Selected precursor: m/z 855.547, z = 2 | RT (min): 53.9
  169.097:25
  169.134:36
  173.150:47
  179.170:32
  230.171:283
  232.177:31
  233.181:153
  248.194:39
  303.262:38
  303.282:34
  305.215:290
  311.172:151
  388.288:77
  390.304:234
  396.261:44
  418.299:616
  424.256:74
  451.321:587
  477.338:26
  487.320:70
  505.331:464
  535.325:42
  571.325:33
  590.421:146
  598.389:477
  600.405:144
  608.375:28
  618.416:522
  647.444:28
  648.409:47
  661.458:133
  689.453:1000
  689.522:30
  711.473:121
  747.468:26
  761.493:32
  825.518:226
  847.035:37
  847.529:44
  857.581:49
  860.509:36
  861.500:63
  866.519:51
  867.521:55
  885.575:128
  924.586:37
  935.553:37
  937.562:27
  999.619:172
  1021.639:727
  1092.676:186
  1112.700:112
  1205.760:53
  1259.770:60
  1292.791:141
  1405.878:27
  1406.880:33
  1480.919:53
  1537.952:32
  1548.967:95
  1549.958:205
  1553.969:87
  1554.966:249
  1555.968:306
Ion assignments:
- 169.097: internal AP
- 305.215: intact tag
- 311.172: internal PVN
- 390.304: a1
- 418.299: b1
- 424.256: internal PVNI
- 451.321: y1
- 477.338: a2
- 487.320: b2-H2O
- 505.331: b2
- 571.325: internal PVNIF
- 590.421: a3
- 598.389: y2
- 600.405: b3-H2O
- 618.416: b3
- 661.458: a4
- 689.453: b4
- 711.473: y3
- 825.518: y4
- 847.035: parent-NH3²⁺
- 847.529: parent-NH3²⁺ M+1
- 857.581: a6
- 885.575: b6
- 924.586: y5
- 999.619: b7
- 1021.639: y6
- 1092.676: y7
- 1112.700: b8
- 1205.760: y8
- 1259.770: b9
- 1292.791: y9
Assignment: [TMTpro]-LSLAPVNIFK[TMTpro] (99%)
Explained intensity: 75% | Bond coverage: 9 of 9 | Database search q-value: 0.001 | Protein match: T-complex protein 1 subunit beta (CCT2, P78371) | Location: 4-13 | Organism: Homo sapiens | Cleavage: one end was not made by the enzyme

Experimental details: The sample originates from Homo sapiens. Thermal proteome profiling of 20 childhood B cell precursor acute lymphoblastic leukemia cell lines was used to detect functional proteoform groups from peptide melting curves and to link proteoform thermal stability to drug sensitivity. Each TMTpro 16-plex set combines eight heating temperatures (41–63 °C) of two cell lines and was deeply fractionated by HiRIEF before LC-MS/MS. The sample: material: cells; health: childhood B cell precursor acute lymphoblastic leukemia; extract: soluble protein after heat treatment; fraction: 56. The peptides result from digestion with trypsin. The peptide ions were fragmented by HCD; the mass spectrometer was Q Exactive HF.